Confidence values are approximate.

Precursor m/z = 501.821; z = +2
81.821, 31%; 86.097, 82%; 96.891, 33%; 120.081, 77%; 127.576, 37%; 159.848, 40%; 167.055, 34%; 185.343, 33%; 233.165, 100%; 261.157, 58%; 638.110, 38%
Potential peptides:
1. LFLGVVLNK | low, 60%
Neutral mass: 1001.627 Da
Identified fragments: a2 233.165, immonium L/I 86.097, immonium F 120.081, b2 261.157

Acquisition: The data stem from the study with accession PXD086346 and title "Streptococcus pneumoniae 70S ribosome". Species sampled: Streptococcus pneumoniae TIGR4. Digestion protease: trypsin. The mass spectrometer used for acquisition was Q Exactive HF.